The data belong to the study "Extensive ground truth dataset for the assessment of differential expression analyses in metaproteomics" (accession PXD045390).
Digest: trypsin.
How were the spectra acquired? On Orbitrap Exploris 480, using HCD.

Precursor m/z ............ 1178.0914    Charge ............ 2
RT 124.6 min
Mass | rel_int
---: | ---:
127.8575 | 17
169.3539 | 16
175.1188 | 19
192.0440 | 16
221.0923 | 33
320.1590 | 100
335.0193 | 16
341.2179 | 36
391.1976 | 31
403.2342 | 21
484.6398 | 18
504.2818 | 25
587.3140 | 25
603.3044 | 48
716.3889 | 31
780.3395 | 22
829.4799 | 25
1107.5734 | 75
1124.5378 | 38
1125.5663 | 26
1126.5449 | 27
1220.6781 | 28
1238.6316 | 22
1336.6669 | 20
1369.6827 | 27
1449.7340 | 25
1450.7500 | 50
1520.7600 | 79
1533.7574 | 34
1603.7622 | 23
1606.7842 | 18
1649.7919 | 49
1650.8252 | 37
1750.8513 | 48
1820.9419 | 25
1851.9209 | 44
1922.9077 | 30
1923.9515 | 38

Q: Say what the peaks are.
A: 175.12 y1+; 221.09 b2+; 320.16 b3+; 341.22 int GVIA; 403.23 y3+; 504.28 b5+; 587.31 b6-H2O+; 603.30 y5+; 716.39 y6+; 829.48 y7+; 1107.57 y9+; 1449.73 y12+; 1520.76 y13+; 1649.79 y14+; 1750.85 y15+; 1851.92 y16+; 1922.91 y17+

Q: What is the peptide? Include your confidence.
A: YGVIATTEANDIYDILAEEVR (prob. 99%)

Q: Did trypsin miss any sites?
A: No, none.